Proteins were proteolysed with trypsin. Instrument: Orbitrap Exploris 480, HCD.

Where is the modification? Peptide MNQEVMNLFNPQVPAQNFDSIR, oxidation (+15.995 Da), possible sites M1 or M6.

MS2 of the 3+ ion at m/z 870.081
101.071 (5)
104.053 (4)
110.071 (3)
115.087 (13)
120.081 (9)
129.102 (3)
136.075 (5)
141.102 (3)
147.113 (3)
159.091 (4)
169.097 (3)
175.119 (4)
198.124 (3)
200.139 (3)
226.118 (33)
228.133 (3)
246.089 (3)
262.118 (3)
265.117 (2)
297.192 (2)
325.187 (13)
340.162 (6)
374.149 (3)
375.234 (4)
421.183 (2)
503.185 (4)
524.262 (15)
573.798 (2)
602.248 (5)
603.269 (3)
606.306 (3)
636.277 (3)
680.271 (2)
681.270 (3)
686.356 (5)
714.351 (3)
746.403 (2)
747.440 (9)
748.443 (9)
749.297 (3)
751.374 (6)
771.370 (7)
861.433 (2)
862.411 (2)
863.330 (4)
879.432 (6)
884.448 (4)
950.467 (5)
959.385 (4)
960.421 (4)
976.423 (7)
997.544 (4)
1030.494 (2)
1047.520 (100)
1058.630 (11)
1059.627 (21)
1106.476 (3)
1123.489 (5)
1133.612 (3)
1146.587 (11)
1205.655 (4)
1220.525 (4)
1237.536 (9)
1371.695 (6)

The modification is placed on M6, which gives MNQEVM[+15.9949]NLFNPQVPAQNFDSIR. When tested against b2 at 246.089, b3 at 374.149 and b4 at 503.185, the placement at M6 holds and the placement at M1 does not.

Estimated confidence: 99%
Peaks accounted for: immonium Q = 101.07, immonium M = 104.05, immonium F = 120.08, int(PA-28) = 141.10, int(PA) = 169.10, y1 = 175.12, int(PQ-28) = 198.12, int(NL-28) = 200.14, int(PQ) = 226.12, int(NL) = 228.13, b2 = 246.09, int(FN) = 262.12, int(PQV) = 325.19, int(NPQ) = 340.16, b3 = 374.15, y3 = 375.23, b4 = 503.19, y9^2+ = 524.26, y10^2+ = 573.80, y12^2+ = 686.36, b6 = 749.30, y6 = 751.37, y7-18 = 861.43, y7-17 = 862.41, b7 = 863.33, y7 = 879.43, y8 = 950.47, b8-17 = 959.39, b8 = 976.42, y9-17 = 1030.49, y9 = 1047.52, b9-17 = 1106.48, b9 = 1123.49, y10 = 1146.59, b10 = 1237.54, y12 = 1371.70